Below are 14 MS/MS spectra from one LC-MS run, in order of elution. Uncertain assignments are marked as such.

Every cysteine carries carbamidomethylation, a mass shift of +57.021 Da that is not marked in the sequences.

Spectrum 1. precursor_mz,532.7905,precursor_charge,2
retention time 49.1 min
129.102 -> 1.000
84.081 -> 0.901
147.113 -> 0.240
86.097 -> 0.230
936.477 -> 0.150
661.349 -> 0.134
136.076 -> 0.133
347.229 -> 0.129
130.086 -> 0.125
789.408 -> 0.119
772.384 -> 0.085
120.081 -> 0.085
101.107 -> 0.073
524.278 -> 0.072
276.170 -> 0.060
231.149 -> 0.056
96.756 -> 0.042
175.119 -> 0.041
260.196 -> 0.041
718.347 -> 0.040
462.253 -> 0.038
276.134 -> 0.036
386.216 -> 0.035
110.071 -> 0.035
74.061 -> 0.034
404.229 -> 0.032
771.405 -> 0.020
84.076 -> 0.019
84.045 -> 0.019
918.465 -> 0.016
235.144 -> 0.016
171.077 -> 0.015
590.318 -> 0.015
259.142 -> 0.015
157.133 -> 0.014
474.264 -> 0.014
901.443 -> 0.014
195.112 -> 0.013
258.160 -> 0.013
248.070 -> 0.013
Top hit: KFQAQDSLK [99%]
Monoisotopic mass: 1063.5662 Da; Observed mass: 1063.566 Da; Stretches of unproven order: none
Ions assigned:
immonium Q-NH3	84.045
immonium K-NH3	84.081
immonium L/I	86.097
a1	101.107
immonium F	120.081
y1-H2O	129.102
y1-NH3	130.086
y1	147.113
b2-H2O	258.160
b2-NH3	259.142
y2	260.196
FQ internal	276.134
b2	276.170
y3	347.229
b3-H2O	386.216
b3	404.229
y4	462.253
prec-NH3^2	524.278
y5	590.318
y6	661.349
b6	718.347
y7-H2O	771.405
y7-NH3	772.384
y7	789.408
b8-NH3	901.443
b8	918.465
y8	936.477

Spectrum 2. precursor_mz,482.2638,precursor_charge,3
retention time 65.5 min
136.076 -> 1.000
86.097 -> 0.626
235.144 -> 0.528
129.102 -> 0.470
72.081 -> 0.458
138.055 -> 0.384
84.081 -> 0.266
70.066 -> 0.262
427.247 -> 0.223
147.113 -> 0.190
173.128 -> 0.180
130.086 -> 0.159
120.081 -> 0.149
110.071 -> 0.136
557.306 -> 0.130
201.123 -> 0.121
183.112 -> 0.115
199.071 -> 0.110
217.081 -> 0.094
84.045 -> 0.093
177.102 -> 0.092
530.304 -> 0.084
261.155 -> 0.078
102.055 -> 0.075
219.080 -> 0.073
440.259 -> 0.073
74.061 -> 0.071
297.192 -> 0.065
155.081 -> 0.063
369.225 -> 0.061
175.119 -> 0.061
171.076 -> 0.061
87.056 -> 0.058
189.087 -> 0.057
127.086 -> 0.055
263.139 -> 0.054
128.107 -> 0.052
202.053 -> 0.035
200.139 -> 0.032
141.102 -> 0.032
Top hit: YVESLPAKPNQAK [90%]
Monoisotopic mass: 1443.7722 Da; Observed mass: 1443.770 Da; Stretches of unproven order: Y1-V2, E3-L5, P6-K8, P9-A12
Ions assigned:
immonium P	70.066
immonium V	72.081
y1^2	74.061
immonium E-H2O	84.045
immonium K-NH3	84.081
immonium L/I	86.097
immonium N	87.056
immonium E	102.055
y1-H2O	129.102
y1-NH3	130.086
immonium Y	136.076
y1	147.113
ES-CO internal	189.087
ES-H2O internal	199.071
y2-H2O	200.139
y2-NH3	201.123
ES internal	217.081
a2	235.144
b2	263.139
PAK internal	297.192
y8^2	427.247
y5	557.306

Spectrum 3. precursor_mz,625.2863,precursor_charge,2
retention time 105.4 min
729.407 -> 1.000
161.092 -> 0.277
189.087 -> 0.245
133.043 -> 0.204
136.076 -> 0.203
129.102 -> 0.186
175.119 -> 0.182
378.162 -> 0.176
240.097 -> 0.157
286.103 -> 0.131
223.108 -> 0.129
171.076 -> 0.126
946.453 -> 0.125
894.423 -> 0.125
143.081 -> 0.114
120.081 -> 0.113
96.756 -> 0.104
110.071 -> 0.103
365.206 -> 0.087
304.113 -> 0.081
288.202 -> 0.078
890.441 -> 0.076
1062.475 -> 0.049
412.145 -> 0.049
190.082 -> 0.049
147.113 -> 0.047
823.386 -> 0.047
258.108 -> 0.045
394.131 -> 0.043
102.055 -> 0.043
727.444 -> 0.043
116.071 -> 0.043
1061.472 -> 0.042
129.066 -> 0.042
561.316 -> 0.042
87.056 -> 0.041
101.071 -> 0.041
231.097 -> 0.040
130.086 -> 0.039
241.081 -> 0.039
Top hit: TSDGCPACILR [99%]
Monoisotopic mass: 1248.5591 Da; Observed mass: 1248.558 Da; Stretches of unproven order: T1-S2, G4-C5, P6-A7, C8-I9
Ions assigned:
immonium C(cam)	133.043
a2	161.092
b2-H2O	171.076
y1	175.119
b2	189.087
b3-H2O	286.103
y2	288.202
b3	304.113
y6^2	365.206
y4	561.316
y6	729.407
y8	946.453

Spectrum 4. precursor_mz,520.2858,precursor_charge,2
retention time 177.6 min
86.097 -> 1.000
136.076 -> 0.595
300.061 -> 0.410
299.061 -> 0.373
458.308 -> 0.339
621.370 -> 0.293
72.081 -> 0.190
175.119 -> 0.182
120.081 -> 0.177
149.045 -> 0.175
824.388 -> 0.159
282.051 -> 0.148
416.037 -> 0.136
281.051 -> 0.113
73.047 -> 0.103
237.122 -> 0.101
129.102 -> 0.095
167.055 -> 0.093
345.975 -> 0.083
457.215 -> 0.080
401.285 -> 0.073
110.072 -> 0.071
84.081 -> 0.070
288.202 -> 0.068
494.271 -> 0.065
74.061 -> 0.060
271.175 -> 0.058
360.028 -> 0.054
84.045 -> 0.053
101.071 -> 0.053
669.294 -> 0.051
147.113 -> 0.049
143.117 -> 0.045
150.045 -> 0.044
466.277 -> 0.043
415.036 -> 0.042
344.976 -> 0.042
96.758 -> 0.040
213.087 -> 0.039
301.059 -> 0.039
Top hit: TYM[Oxidation]INLIR [90%]
Monoisotopic mass: 1038.5532 Da; Observed mass: 1038.557 Da; Stretches of unproven order: T1-N5
Ions assigned:
a1	74.061
immonium L/I	86.097
immonium Y	136.076
y1	175.119
a2	237.122
y2-NH3	271.175
y2	288.202
y3	401.285
Further peaks fit a co-eluting peptide: VGSHITGGDIYGIIR/3 at m/z 519.95, with y4 458.308, b5 494.271, y5 621.370, b9 824.388

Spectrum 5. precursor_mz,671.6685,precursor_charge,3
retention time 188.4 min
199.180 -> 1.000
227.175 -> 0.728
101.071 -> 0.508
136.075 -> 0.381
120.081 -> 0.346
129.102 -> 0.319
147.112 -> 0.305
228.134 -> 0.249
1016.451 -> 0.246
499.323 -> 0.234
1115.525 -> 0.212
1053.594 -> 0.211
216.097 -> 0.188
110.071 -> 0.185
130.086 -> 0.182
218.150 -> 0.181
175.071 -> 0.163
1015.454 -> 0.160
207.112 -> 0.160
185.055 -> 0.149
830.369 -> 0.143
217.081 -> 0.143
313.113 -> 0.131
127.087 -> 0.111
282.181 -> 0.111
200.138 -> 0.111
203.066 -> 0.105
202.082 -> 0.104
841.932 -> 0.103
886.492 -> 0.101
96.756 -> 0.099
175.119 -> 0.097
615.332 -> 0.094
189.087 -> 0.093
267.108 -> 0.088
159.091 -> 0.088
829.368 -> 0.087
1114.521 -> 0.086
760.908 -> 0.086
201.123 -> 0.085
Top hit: DSQYSLEHPNETLPALAK [90%]
Monoisotopic mass: 2011.9851 Da; Observed mass: 2011.984 Da; Stretches of unproven order: D1-S2, Y4-H8, P9-L13, P14-L16
Ions assigned:
immonium Q	101.071
immonium H	110.071
y1-H2O	129.102
y1-NH3	130.086
immonium Y	136.075
y1	147.112
a2	175.071
b2-H2O	185.055
y2-H2O	200.138
y2-NH3	201.123
b2	203.066
y2	218.150
LPA internal	282.181
b3-H2O	313.113
y5	499.323
y15^2	841.932
y10	1053.594

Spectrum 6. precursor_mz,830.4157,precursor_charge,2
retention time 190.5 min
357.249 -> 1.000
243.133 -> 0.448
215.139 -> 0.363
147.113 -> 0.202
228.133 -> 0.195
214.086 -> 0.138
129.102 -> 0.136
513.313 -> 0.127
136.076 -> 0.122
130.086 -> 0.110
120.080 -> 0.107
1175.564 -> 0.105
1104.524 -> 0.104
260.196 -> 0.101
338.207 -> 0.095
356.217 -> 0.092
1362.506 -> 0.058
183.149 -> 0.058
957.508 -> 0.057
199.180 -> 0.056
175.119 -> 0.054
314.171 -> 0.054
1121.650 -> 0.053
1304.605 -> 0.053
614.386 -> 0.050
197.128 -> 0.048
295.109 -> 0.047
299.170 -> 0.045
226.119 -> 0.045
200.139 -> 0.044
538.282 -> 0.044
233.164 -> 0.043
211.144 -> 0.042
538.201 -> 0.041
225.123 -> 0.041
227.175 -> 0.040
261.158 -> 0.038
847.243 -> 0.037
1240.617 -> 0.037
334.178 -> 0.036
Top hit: ELLEAM[Oxidation]NNDSGIPLK [99%]
Monoisotopic mass: 1658.8185 Da; Observed mass: 1658.817 Da; Stretches of unproven order: E1-L2, M6-D9, S10-I12
Ions assigned:
y1-H2O	129.102
y1-NH3	130.086
y1	147.113
IP-CO internal	183.149
LL-CO internal	199.180
IP internal	211.144
a2	215.139
b2-H2O	225.123
LL internal	227.175
b2	243.133
y2	260.196
LEA internal	314.171
b3-H2O	338.207
b3	356.217
y3	357.249
b5-H2O	538.282
y6	614.386
y10	1104.524
y11	1175.564
y12-CH4SO	1240.617
y12	1304.605

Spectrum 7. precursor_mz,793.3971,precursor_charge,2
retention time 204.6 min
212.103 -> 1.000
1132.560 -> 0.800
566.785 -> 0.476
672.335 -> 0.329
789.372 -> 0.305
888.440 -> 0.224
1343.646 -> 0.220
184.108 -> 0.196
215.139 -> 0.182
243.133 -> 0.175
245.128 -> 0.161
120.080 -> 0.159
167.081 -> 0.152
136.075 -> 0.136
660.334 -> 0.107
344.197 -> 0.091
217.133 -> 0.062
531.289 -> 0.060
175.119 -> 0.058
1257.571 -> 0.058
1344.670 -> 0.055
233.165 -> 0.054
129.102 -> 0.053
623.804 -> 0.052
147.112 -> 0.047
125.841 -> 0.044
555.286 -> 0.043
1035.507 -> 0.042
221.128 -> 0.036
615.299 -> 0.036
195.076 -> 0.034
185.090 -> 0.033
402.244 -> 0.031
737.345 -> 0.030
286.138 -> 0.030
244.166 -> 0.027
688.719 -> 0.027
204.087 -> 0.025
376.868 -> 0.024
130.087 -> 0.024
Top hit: IEPNPFVEEENLR [99%]
Monoisotopic mass: 1584.7784 Da; Observed mass: 1584.780 Da; Stretches of unproven order: I1-E2, N11-L12
Ions assigned:
immonium F	120.080
y1	175.119
PN-CO internal	184.108
PN internal	212.103
a2	215.139
PF-CO internal	217.133
b2	243.133
PF internal	245.128
PFV internal	344.197
y3	402.244
y4	531.289
y9^2	566.785
y10-NH3^2	615.299
y10^2	623.804
y5	660.334
y11^2	672.335
y6	789.372
y7	888.440
y8	1035.507
y9	1132.560
y11	1343.646

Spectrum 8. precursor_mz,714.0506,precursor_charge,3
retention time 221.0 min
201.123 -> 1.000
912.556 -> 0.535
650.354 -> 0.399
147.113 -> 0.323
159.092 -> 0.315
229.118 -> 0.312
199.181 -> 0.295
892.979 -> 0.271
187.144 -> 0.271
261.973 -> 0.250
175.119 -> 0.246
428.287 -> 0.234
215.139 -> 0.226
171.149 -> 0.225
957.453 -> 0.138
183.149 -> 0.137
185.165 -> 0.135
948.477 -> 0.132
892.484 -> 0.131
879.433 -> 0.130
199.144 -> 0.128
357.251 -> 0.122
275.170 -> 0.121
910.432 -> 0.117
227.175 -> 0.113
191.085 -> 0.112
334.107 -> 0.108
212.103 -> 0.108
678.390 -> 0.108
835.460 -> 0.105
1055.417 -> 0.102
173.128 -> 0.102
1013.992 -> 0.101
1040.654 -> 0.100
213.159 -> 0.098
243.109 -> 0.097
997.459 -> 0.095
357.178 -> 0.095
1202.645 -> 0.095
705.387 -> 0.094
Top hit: DLQNQADSEVKPLSQLVGAK [90%]
Monoisotopic mass: 2139.1172 Da; Observed mass: 2139.130 Da; Stretches of unproven order: D1-L2, Q5-D7, S8-V10, P12-V17, G18-A19
Ions assigned:
y1	147.113
a2	201.123
b2	229.118
y3	275.170
b3	357.178
y13^2	678.390
y16^2	835.460
y17^2	892.484
y17^2+i	892.979
y9	912.556
y10	1040.654

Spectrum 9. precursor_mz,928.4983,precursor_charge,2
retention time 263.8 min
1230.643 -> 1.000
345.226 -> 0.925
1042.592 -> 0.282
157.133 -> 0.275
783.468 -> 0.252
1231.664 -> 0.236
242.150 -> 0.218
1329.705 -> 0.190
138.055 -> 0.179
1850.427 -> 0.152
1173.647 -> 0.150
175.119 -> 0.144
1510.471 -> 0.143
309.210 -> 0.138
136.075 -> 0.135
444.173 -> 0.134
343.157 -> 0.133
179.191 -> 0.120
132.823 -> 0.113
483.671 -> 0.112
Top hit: AIGVDAVGMSTAPEVIVAR [90%]
Monoisotopic mass: 1854.9873 Da; Observed mass: 1854.982 Da; Stretches of unproven order: A1-G3, V4-A6, S10-A12, P13-I16, V17-A18
Ions assigned:
a2	157.133
y1	175.119
b3	242.150
y3	345.226
y7	783.468
y10	1042.592
y11	1173.647
y12	1230.643
y13	1329.705

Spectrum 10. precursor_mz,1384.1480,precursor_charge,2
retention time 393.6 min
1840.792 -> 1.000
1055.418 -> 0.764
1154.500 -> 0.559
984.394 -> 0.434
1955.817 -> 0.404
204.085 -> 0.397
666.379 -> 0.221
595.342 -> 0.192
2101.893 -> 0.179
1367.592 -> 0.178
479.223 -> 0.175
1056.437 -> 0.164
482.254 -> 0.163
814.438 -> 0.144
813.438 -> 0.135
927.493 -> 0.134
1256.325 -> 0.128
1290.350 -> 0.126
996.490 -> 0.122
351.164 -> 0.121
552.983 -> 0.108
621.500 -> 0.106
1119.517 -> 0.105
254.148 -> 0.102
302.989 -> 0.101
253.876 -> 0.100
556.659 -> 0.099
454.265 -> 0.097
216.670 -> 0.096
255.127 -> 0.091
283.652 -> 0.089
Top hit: GPVLDIAFNPFNDNVVASSSEDCTAK [90%]
Monoisotopic mass: 2766.2807 Da; Observed mass: 2766.281 Da; Stretches of unproven order: G1-V3, L4-D5, P10-D13, N14-V15, S18-D22, C23-K26
Ions assigned:
b3	254.148
a5	454.265
y4	479.223
b5	482.254
b6	595.342
b7	666.379
b8	813.438
b9	927.493
y9	984.394
y10	1055.418
y11	1154.500
y13	1367.592
y17	1840.792
y19	2101.893

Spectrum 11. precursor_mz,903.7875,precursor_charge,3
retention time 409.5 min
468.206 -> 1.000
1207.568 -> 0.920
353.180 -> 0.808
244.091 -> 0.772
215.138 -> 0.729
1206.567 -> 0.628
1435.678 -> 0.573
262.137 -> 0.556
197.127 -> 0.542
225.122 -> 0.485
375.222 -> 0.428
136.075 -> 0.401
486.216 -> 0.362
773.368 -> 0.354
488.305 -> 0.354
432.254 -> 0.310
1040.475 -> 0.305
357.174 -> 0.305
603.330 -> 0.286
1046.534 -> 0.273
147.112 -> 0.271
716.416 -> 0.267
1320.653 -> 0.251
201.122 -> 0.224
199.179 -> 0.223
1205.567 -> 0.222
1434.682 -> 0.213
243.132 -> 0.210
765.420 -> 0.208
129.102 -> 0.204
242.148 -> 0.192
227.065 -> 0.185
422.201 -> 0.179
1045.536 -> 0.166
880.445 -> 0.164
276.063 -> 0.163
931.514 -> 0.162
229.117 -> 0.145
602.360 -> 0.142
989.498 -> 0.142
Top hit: IIPEGIGEVQEYIDICDYAVGLSR [60%]
Observed mass: 2708.341 Da
Ions assigned:
immonium Y	136.075
a2	199.179
y4	432.254
y6	602.360
y7	765.420
y8	880.445
y9	1040.475

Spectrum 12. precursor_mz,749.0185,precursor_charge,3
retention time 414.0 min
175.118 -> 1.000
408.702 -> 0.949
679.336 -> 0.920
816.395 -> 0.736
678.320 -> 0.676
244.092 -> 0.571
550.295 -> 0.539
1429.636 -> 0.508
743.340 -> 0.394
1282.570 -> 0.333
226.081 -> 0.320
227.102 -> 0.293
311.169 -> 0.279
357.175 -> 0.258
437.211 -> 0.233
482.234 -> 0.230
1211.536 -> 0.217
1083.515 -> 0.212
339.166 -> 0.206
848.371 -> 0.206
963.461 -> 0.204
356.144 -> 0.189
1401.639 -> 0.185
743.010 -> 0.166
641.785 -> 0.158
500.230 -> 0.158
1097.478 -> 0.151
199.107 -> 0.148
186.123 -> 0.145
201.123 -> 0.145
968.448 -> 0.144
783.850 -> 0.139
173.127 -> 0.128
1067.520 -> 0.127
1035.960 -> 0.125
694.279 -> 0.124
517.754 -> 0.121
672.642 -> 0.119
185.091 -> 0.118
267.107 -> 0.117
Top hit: [Gln->pyro-Glu]-QTPEEMRLENAFHEIFDR [99%]
Monoisotopic mass: 2244.0270 Da; Observed mass: 2244.034 Da; Stretches of unproven order: Q1-T2, P3-L8, F16-D17
Ions assigned:
y1	175.118
a2	185.091
TP internal	199.107
EN-H2O internal	226.081
PE internal	227.102
EN internal	244.092
HE internal	267.107
LEN-H2O internal	339.166
PEE internal	356.144
LEN internal	357.175
y6^2	408.702
y3	437.211
y7^2	482.234
y8^2	517.754
y4	550.295
b11^2	641.785
y16^3	678.320
y5	679.336
prec-H2O^3	743.010
prec-NH3^3	743.340
b13^2	783.850
y6	816.395
b14^2	848.371
y7	963.461
b8	968.448
b17^2	1035.960
b9	1097.478
b10	1211.536
b11	1282.570
a12	1401.639
b12	1429.636

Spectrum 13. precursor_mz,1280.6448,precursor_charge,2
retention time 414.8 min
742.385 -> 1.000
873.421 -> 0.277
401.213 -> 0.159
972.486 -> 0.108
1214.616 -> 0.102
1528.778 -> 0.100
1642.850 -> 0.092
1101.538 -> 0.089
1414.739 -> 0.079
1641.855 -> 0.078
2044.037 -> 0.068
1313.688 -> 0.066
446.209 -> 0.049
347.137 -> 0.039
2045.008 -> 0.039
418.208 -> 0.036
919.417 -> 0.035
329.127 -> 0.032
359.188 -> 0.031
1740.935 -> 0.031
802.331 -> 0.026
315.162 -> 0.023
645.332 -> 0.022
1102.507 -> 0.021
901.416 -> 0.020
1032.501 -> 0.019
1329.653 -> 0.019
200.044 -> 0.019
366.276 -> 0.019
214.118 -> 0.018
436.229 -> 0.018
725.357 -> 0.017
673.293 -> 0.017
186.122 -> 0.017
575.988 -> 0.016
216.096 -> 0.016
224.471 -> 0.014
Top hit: MTNVASSEVLNTVLEVMPPFPER [99%]
Monoisotopic mass: 2559.2713 Da; Observed mass: 2559.275 Da; Stretches of unproven order: M1-N3, S6-E8, P19-F20, P21-R23
Ions assigned:
NV-CO internal	186.122
NV internal	214.118
TN internal	216.096
b3-H2O	329.127
b3	347.137
y3	401.213
a4	418.208
b4	446.209
y5	645.332
b7-H2O	673.293
y6-NH3	725.357
y6	742.385
b8-H2O	802.331
y7	873.421
b9-H2O	901.416
b9	919.417
y8	972.486
b10	1032.501
y9	1101.538
y10	1214.616
y11	1313.688
y12	1414.739
y13	1528.778
y14	1641.855
y14+i	1642.850
y15	1740.935
y18	2044.037

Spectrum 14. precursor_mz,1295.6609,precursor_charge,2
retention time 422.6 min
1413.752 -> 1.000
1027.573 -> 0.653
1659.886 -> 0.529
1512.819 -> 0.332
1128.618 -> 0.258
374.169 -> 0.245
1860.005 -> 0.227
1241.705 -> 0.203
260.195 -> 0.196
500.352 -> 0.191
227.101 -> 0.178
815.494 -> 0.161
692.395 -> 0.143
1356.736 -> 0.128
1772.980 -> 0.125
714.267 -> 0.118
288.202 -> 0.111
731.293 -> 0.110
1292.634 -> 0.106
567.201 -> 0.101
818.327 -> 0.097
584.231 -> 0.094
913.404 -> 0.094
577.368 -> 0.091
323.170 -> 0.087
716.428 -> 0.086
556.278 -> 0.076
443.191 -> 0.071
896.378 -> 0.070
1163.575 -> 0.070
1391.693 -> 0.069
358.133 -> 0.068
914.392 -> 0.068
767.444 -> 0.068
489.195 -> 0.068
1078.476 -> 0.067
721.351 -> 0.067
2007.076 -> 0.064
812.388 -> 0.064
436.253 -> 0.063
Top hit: DAGNPEFSIFVGDLTPDVTDLVLR [99%]
Monoisotopic mass: 2589.2962 Da; Observed mass: 2589.307 Da; Stretches of unproven order: D1-N4, P5-E6, P16-D17, T19-D20, L21-V22, L23-R24
Ions assigned:
PE internal	227.101
y2	288.202
b4	358.133
PEF internal	374.169
y4	500.352
b6-NH3	567.201
b6	584.231
b7-NH3	714.267
y6	716.428
PEFSIF internal	721.351
b7	731.293
y7	815.494
b8	818.327
b9-H2O	913.404
b9-NH3	914.392
y9	1027.573
b10	1078.476
y10	1128.618
y11	1241.705
y12	1356.736
y13	1413.752
y14	1512.819
y15	1659.886
y16	1772.980
y17	1860.005
y18	2007.076

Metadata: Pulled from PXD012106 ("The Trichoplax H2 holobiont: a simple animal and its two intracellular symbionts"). Sample source (organism): Trichoplax sp. H2. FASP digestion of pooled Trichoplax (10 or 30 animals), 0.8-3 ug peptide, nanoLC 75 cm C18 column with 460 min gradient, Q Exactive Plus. Experimental condition: material: whole animals. The peptides come from proteins digested with trypsin. Fragmented using HCD.